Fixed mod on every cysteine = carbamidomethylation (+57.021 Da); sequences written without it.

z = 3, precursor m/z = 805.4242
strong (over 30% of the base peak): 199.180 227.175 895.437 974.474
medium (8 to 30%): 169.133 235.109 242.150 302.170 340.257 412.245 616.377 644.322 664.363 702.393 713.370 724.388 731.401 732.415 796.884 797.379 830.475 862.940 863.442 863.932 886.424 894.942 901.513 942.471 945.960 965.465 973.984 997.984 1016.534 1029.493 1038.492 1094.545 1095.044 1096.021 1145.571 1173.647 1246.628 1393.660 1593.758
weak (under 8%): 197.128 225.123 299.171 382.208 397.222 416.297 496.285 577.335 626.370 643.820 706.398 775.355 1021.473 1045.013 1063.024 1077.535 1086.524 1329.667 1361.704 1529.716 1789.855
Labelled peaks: nothing assigned
Best candidate: not identified

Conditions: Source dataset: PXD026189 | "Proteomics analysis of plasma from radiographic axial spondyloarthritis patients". The sample derives from Homo sapiens. Sample details: material: depleted plasma; treatment: adalimumab; clinical group: axial spondyloarthritis, responder. The protease used was trypsin. For these measurements the instrument was Q Exactive HF.